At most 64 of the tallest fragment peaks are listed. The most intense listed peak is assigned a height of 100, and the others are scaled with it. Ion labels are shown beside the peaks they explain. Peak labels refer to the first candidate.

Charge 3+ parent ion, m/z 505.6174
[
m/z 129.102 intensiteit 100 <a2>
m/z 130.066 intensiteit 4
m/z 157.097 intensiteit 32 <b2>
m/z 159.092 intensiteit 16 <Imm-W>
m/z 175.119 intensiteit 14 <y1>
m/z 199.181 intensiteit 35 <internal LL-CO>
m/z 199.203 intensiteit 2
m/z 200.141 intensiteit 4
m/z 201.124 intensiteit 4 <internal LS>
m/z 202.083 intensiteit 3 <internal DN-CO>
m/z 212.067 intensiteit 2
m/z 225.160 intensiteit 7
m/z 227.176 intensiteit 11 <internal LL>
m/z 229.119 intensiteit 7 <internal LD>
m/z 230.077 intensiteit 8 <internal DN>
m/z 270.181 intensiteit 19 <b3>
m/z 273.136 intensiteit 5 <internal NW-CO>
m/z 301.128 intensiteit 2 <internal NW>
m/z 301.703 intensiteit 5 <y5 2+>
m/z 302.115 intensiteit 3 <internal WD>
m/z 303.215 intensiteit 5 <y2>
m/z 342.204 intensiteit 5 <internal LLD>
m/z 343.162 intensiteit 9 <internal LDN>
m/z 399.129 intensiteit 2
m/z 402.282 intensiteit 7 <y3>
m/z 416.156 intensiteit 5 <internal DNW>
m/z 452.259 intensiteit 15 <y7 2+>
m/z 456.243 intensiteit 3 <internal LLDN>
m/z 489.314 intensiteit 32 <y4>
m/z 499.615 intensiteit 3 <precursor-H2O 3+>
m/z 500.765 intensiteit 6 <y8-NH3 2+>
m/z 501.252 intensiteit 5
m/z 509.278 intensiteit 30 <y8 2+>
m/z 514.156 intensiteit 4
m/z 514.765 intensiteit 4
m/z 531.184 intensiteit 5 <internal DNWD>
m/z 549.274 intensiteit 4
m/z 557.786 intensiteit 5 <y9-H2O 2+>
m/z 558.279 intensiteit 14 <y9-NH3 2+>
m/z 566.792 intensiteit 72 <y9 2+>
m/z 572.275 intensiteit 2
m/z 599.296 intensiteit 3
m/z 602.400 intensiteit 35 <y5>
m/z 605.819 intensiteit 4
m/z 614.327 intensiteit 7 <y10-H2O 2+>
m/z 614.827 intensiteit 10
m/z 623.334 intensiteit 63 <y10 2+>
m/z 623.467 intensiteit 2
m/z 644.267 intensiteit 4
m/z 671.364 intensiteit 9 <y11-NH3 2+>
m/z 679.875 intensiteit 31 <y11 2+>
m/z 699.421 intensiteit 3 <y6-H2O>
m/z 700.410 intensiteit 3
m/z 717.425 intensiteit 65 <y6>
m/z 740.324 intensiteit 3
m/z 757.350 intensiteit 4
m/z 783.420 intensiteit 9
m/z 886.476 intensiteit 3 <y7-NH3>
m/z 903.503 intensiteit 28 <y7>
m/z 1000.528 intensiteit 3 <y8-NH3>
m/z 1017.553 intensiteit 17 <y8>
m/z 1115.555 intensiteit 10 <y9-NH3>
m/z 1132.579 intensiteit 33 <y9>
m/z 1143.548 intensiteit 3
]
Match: GVLLDNWDLSVKR, 0.99
Modified residues: none | Mass error: +3.4 ppm | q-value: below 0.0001 | From protein: OmpA/MotB domain protein (Celly_2774, F0RB14) | Protein positions: 206-218

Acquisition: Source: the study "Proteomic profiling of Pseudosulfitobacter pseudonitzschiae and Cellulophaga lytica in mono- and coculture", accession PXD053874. Organisms in this study: Cellulophaga lytica and Pseudosulfitobacter pseudonitzschiae. Sample conditions: material: cells from agar colonies; medium: RMAR agar (1.2% agar). Protease for the digest: trypsin. Measured on Orbitrap Exploris 480 (HCD).